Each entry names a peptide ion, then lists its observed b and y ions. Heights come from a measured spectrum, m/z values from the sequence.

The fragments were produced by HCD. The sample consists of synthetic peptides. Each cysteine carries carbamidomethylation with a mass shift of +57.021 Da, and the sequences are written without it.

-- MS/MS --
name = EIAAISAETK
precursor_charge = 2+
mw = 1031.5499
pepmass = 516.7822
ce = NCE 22
mz | height | Ion
903.5146 | 0.43 | y(9)
790.4305 | 64.65 | y(8)
785.4039 | 0.45 | b(8)
719.3934 | 28.08 | y(7)
648.3563 | 61.82 | y(6)
585.3243 | 0.68 | b(6)
535.2722 | 100.00 | y(5)
498.2922 | 3.14 | b(5)
448.2402 | 8.70 | y(4)
395.7189 | 13.64 | y(8)++
385.2082 | 8.36 | b(4)
377.2031 | 2.52 | y(3)
360.2003 | 4.08 | y(7)++
324.6818 | 3.92 | y(6)++
314.1711 | 7.60 | b(3)
248.1605 | 5.10 | y(2)
243.1339 | 25.15 | b(2)
147.1128 | 1.67 | y(1)

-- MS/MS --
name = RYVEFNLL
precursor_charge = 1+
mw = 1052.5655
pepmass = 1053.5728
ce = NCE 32
mz | height | Ion
922.4781 | 32.67 | b(7)
809.3940 | 41.75 | b(6)
695.3511 | 28.74 | b(5)
548.2827 | 100.00 | b(4)
419.2401 | 13.11 | b(3)
320.1717 | 13.06 | b(2)

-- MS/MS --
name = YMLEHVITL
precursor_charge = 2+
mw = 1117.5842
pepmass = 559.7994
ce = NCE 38
mz | height | Ion
886.4492 | 9.12 | b(7)
773.3651 | 65.58 | b(6)
674.2966 | 100.00 | b(5)
537.2377 | 9.82 | b(4)
408.1952 | 14.33 | b(3)
337.6520 | 12.49 | b(5)++
295.1111 | 42.68 | b(2)
233.1496 | 92.97 | y(2)
132.1019 | 77.29 | y(1)